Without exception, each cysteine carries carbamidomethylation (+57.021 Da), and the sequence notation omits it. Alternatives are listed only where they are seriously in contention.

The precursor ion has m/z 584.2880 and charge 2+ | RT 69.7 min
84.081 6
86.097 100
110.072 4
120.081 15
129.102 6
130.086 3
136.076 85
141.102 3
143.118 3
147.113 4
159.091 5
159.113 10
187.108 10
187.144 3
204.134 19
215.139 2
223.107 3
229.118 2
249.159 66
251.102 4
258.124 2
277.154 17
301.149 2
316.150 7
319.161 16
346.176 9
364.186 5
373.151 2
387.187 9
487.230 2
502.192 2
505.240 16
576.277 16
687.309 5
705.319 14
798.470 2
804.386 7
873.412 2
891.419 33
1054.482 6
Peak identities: y1 +K 147.113, y2 +G 204.134, y3 +D 319.161, y4 +W 505.240, y5 +A 576.277, y6 +E 705.319, y7 +V 804.386, y8 +S 891.419, y9 +Y 1054.482, b2 +IY 277.154, b3 +S 364.186, y1-H2O 129.102, y1-NH3 130.086, y2-NH3 187.108, y3-H2O 301.149, y4-H2O 487.230, y6-H2O 687.309, y8-H2O 873.412, b3-H2O 346.176, a2 249.159, YS-CO internal 223.107, VE internal 229.118, YS internal 251.102, AW internal 258.124, SVE internal 316.150, AWD internal 373.151, SVEA internal 387.187, EAWD internal 502.192, immonium K-NH3 84.081, immonium L/I 86.097, immonium Y 136.076, immonium W 159.091
ID: IYSVEAWDGK
Est. probability: 99%
Modifications: none
Formula: C54H78N12O17
Calculated mass: 1166.5608 Da
Precursor error: +0.6 ppm
Share of listed intensity explained: 92%
Bond coverage: 9 of 9
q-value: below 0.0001
Protein match: Protein disulfide-isomerase A6 (pdia6, A0A8P4GEN7)
Protein positions: 415-424

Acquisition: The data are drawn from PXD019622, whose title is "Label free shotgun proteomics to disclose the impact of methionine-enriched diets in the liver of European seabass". Sample origin: Dicentrarchus labrax. The sample: material: liver; time: 85 days of feeding. enzyme=trypsin. The data come from Q Exactive.